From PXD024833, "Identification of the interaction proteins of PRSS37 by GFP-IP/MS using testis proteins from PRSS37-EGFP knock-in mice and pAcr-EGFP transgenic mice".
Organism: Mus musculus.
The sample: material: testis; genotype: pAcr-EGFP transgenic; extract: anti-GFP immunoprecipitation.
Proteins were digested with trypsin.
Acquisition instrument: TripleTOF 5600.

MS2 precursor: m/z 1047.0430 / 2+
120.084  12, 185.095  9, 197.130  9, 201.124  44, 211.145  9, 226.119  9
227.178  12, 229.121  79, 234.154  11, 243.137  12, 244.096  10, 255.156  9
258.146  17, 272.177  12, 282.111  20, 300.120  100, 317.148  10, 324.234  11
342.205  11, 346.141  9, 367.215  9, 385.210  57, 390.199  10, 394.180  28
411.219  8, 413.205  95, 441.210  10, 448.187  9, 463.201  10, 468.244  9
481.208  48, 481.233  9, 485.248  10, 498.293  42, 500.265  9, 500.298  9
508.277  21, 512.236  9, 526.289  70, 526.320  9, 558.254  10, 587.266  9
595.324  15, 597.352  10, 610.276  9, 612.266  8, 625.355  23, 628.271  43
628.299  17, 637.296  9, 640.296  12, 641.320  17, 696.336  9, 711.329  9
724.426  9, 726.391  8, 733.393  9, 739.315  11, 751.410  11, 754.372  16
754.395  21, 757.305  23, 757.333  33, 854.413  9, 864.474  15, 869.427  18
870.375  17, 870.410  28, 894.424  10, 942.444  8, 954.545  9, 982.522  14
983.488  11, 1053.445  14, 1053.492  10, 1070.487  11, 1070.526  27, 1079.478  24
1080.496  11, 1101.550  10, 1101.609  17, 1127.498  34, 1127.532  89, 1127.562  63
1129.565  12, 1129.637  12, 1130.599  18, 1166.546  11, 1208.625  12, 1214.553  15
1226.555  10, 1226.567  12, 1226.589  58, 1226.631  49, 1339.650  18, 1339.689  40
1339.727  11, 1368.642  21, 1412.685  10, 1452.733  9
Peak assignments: 394.180 y3+ +C[+57.0215]SK, 481.208 y4+ +S, 628.271 y5+ +F, 757.305 y6+ +E, 870.410 y7+ +I, 983.488 y8+ +I, 1070.526 y9+ +S, 1127.532 y10+ +G, 1226.589 y11+ +V, 1339.689 y12+ +L, 229.121 b2+ +VE, 342.205 b3+ +I, 526.289 b5+ +PS, 641.320 b6+ +D, 754.395 b7+ +L, 463.201 y4-H2O+, 610.276 y5-H2O+, 739.315 y6-H2O+, 1053.492 y9-NH3+, 508.277 b5-H2O+, 201.124 a2+, 498.293 a5+, 258.146 internal-GSI, 282.111 internal-PSD-H2O, 300.120 internal-PSD, 413.205 internal-IPSD, 625.355 internal-PSDLLV
Peptide: VEIPSDLLVGSIIEFSC[+57.0215]SK [secure, 99%]
Modifications: carbamidomethylation on C17; Chemical formula: C93H153N21O31S; Matched intensity: 50%; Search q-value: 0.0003; Protein: Zona pellucida sperm-binding protein 3 receptor (Zp3r, Q60736); Protein's organism: Mus musculus; Measured neutral mass: 2092.071 Da; Residues the ladder does not order: V1-E2, P4-S5, C17-K19